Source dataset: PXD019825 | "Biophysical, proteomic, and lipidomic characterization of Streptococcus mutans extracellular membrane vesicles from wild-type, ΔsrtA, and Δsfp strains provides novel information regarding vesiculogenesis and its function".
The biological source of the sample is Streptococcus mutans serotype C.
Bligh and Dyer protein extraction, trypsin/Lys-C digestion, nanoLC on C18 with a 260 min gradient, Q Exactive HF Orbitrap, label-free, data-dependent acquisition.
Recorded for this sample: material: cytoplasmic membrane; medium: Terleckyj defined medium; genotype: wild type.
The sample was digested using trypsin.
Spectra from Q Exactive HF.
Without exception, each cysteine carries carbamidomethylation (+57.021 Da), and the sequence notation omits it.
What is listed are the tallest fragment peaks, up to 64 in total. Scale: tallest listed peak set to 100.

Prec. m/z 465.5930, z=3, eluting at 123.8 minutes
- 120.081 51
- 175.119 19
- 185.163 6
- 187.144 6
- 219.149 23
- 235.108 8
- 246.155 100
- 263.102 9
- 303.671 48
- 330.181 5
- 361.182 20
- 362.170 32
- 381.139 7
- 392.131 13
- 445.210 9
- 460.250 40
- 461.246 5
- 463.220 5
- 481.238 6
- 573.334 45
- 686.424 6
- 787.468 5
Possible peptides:
1) FVDFVTILVDAR (99%)
PTMs: none
Monoisotopic mass: 1393.7606 Da
Precursor mass error: -2.4 ppm
Explained intensity: 78%
Cleavages seen: 8 of 11
Organism: Streptococcus mutans
Observed mass: 1393.757 Da
Fragment assignments: y1 at 175.119; y2 at 246.155; y3 at 361.182; y4 at 460.250; y5 at 573.334; y6 at 686.424; y7 at 787.468; b3 at 362.170; a2 at 219.149; int(DF-CO) at 235.108; int(DF) at 263.102; int(DFVT) at 463.220; imm. F at 120.081